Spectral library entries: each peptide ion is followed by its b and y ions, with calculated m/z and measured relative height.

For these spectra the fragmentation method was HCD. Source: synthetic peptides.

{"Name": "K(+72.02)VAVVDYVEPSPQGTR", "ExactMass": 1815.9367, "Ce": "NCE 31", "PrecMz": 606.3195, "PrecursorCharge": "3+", "ions": [[742.384, 100, "y7"], [871.427, 32, "y8"], [175.119, 31, "y1"], [558.299, 30, "y5"], [684.393, 28, "b6"], [300.192, 27, "b2"], [279.653, 27, "y5²⁺"], [371.696, 23, "y7²⁺"], [645.331, 21, "y6"], [461.247, 17, "y4"], [847.456, 15, "b7"], [333.188, 15, "y3"], [371.229, 14, "b3"], [569.366, 7, "b5"], [323.169, 5, "y6²⁺"], [1075.567, 4, "b9"], [946.524, 3, "b8"], [276.167, 3, "y2"], [970.495, 2, "y9"], [538.287, 2, "b9²⁺"], [678.856, 1, "b12²⁺"], [1248.585, 1, "y11"], [424.232, 1, "b7²⁺"]]}

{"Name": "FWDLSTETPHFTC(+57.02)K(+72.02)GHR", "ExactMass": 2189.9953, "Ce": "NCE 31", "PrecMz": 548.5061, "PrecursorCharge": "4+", "ions": [[175.119, 100, "y1"], [312.178, 77, "y2"], [449.182, 39, "b3"], [369.199, 36, "y3"], [334.155, 30, "b2"], [750.346, 9, "b6"], [606.291, 8, "y9²⁺"], [569.315, 5, "y4"], [977.462, 5, "y7"], [830.394, 3, "y6"], [607.777, 3, "b10²⁺"], [156.593, 3, "y2²⁺"], [729.346, 2, "y5"], [911.909, 2, "b14²⁺"], [372.179, 2, "y8³⁺"], [879.388, 1, "b7"], [608.275, 1, "b14³⁺"]]}

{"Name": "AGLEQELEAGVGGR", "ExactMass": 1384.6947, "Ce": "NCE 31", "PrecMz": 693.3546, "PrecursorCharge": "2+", "ions": [[758.416, 100, "y8"], [645.331, 92, "y7"], [1015.517, 77, "y10"], [887.458, 76, "y9"], [516.289, 75, "y6"], [242.150, 70, "b3"], [445.252, 64, "y5"], [289.162, 62, "y3"], [371.193, 49, "b4"], [998.479, 35, "b10"], [175.119, 29, "y1"], [499.251, 29, "b5"], [1144.559, 25, "y11"], [628.294, 19, "b6"], [508.262, 16, "y10²⁺"], [388.230, 13, "y4"], [129.066, 9, "b2"], [232.140, 7, "y2"], [870.420, 5, "b8"], [741.378, 4, "b7"], [572.783, 1, "y11²⁺"], [1257.643, 1, "y12"], [323.169, 1, "y7²⁺"], [1314.665, 1, "y13"]]}

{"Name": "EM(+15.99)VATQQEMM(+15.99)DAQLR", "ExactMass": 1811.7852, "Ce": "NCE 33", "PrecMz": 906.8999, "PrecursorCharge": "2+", "ions": [[277.085, 100, "b2"], [487.299, 60, "y4"], [376.154, 58, "b3"], [175.119, 57, "y1"], [1366.609, 48, "y11"], [1265.561, 40, "y10"], [880.402, 39, "y7"], [1009.444, 38, "y8"], [602.326, 37, "y5"], [1137.503, 34, "y9"], [288.203, 33, "y2"], [416.262, 33, "y3"], [1437.646, 21, "y12"], [749.361, 21, "y6"], [1536.714, 16, "y13"]]}

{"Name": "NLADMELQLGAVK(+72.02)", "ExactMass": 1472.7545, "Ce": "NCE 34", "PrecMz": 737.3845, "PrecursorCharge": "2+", "ions": [[929.530, 100, "y8"], [545.239, 25, "b5"], [228.134, 9, "b2"], [414.198, 7, "b4"], [299.171, 7, "b3"], [389.239, 5, "y3"], [1156.567, 5, "b11"]]}

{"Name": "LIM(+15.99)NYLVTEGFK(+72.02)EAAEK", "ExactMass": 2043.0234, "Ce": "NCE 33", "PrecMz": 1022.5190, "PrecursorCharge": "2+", "ions": [[1181.568, 100, "y10"], [227.175, 73, "b2"], [147.113, 70, "y1"], [951.478, 64, "y8"], [1280.637, 62, "y11"], [1393.721, 56, "y12"], [374.211, 55, "b3"], [418.230, 52, "y4"], [651.317, 46, "b5"], [747.388, 41, "y6"], [547.272, 39, "y5"], [276.155, 25, "y2"], [1080.521, 20, "y9"], [347.193, 19, "y3"], [894.457, 11, "y7"], [488.254, 11, "b4"]]}

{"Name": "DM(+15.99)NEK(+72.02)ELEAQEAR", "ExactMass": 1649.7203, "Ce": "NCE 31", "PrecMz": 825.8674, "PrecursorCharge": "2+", "ions": [[703.337, 100, "y6"], [263.070, 88, "b2"], [175.119, 85, "y1"], [574.294, 84, "y5"], [816.421, 76, "y7"], [945.464, 68, "y8"], [246.156, 41, "y2"], [1145.580, 38, "y9"], [506.155, 36, "b4"], [377.113, 35, "b3"], [503.257, 32, "y4"], [418.161, 22, "b6²⁺"], [637.815, 20, "y10²⁺"], [573.293, 20, "y9²⁺"], [375.199, 13, "y3"], [768.354, 10, "y12²⁺"], [1077.440, 10, "b8"], [706.271, 9, "b5"], [1274.622, 7, "y10"], [1388.665, 4, "y11"]]}